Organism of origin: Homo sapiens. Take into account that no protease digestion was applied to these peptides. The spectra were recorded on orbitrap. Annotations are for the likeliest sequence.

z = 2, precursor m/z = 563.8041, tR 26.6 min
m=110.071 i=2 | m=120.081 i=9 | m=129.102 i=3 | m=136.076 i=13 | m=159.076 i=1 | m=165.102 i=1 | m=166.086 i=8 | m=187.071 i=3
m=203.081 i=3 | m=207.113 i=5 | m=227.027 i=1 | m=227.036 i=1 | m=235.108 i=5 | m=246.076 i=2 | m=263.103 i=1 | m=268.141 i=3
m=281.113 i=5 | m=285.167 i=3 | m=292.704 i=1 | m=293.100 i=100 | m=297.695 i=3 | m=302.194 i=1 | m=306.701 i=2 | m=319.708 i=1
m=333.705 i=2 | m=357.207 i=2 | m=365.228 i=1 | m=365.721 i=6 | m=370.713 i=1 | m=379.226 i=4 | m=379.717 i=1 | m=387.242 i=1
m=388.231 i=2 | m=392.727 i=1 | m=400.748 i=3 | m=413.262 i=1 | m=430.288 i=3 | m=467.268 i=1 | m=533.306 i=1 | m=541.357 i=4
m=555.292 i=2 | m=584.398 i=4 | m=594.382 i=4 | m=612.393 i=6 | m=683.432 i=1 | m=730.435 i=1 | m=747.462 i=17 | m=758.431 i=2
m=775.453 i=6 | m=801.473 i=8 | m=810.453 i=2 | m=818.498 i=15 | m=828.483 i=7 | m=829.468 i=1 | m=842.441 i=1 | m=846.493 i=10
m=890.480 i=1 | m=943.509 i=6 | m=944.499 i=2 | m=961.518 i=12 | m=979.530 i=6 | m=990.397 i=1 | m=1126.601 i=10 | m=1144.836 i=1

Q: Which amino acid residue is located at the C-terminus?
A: F, that is, phenylalanine.

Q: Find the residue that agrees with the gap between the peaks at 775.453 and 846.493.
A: The step is 71.040; alanine (A) has residue mass 71.037 and matches it.

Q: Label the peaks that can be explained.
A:
166.086,y1
281.113,y2
842.441,y7
285.167,b2
413.262,b3
541.357,b4
612.393,b5
306.701,b5 2+
775.453,b6
388.231,b6 2+
846.493,b7
961.518,b8
263.103,y2-H2O
268.141,b2-NH3
594.382,b5-H2O
297.695,b5-H2O 2+
758.431,b6-NH3
379.226,b6-H2O 2+
379.717,b6-NH3 2+
828.483,b7-H2O
829.468,b7-NH3
943.509,b8-H2O
944.499,b8-NH3
584.398,a5
747.462,a6
818.498,a7
555.292,parent-NH3 2+
1126.601,parent
120.081,F immonium
136.076,Y immonium

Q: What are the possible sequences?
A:
#1 QRKKAYADF, high, 99%

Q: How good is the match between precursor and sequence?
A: A theoretical m/z of 563.8038 puts the error at +0.5 ppm.

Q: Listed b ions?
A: b2, b3, b4, b5, b6, b7 and b8.

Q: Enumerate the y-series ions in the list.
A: y1, y2 and y7.